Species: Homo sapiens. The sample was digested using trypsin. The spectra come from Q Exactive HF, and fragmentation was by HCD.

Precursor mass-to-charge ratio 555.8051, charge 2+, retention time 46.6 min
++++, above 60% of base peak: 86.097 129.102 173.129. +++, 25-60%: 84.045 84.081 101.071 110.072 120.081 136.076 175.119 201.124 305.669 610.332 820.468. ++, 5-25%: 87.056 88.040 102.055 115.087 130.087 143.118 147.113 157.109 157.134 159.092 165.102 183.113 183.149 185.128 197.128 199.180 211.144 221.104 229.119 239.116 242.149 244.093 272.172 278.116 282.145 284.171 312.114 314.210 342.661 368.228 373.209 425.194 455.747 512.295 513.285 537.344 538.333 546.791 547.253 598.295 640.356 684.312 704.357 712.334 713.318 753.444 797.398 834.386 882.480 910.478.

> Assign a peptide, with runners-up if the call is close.
1. TVLIHC(pam)PEK: 0.90

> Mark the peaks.
147.113: y1 | 373.209: y3 | 547.253: y4 | 684.312: y5 | 342.661: y5^2+ | 797.398: y6 | 910.478: y7 | 455.747: y7^2+ | 201.124: b2 | 314.210: b3 | 129.102: y1-18 | 130.087: y1-17 | 183.113: b2-18 | 173.129: a2 | 546.791: p-18^2+ | 425.194: int(IHC(pam)) | 84.045: E-18 immonium | 84.081: K-17 immonium | 86.097: L/I immonium | 102.055: E immonium | 110.072: H immonium

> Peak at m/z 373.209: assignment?
m/z 373.209 is assigned as y3, that is, the last 3 residues (PEK), charge 1+.